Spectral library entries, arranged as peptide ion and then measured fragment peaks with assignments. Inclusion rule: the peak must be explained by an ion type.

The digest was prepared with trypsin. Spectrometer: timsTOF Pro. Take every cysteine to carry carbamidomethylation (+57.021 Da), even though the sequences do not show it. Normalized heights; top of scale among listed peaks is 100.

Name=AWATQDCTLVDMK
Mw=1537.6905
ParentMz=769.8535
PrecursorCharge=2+
[230.130,24%] = a2
[258.127,100%] = b2
[278.155,32%] = y2
[329.162,25%] = b3
[393.181,39%] = y3
[412.197,20%] = b4-H2O
[492.254,23%] = y4
[605.330,32%] = y5
[706.376,25%] = y6
[761.345,12%] = p-NH3++
[981.447,37%] = y8
[1109.490,43%] = y9
[1210.546,59%] = y10
[1281.584,19%] = y11
[1467.650,32%] = y12
Conf.: confident, 99%